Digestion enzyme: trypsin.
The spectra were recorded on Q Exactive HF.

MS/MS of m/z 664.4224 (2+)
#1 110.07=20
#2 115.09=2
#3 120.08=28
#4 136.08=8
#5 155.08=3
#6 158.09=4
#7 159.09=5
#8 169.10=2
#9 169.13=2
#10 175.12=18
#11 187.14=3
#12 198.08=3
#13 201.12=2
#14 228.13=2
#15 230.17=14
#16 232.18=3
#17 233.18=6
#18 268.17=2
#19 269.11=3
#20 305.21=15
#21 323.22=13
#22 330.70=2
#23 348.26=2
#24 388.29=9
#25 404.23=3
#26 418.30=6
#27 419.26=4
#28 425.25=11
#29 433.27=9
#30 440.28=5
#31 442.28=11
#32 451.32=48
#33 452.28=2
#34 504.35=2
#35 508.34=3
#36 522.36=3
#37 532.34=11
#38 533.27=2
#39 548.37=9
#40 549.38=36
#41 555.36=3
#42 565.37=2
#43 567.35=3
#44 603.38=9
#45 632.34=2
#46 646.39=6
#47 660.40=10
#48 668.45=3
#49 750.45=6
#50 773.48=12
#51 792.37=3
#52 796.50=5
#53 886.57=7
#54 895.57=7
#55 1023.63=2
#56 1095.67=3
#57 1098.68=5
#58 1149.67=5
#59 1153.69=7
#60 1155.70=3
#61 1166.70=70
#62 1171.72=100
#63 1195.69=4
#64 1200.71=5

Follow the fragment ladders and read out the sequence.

Taking the precursor at m/z 664.4224 with its charge of 2+, we get a neutral mass of 1326.830 Da.

y series (read from the C-terminus; start 19.018, water plus a proton):
y1 175.12: +156.10 = R
y(n) 442.28: +267.16 = a gap that this step does not resolve
y(n) 555.36: +113.08 = L/I
y(n) 668.45: +113.09 = L/I
y(n) 796.50: +128.05 = Q
y(n) 895.57: +99.07 = V
Spacing between the final y ion and MH+: 432.27 = Q with the terminal +304.21

The b ions, taken from the N-terminus, build up from a proton (1.007):
b1 433.27: +432.26 = Q with the terminal +304.21
b2 532.34: +99.07 = V
b3 660.40: +128.06 = Q
b4 773.48: +113.08 = L/I
b5 886.57: +113.09 = L/I

Sequence with mass gaps: (tmtpro)-QVQLL{267.16}R. L is written for L/I.

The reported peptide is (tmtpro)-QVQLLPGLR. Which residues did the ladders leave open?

PGL weighs 267.158, for the gap of 267.16.
Its calculated mass is 1326.831 Da, and the precursor gives 1326.830.

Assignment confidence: high
Fragment matches: 158.09 = y1-NH3; 175.12 = y1; 305.21 = whole tag; 425.25 = y4-NH3; 433.27 = b1; 442.28 = y4; 504.35 = a2; 532.34 = b2; 555.36 = y5; 660.40 = b3; 668.45 = y6; 773.48 = b4; 796.50 = y7; 886.57 = b5; 895.57 = y8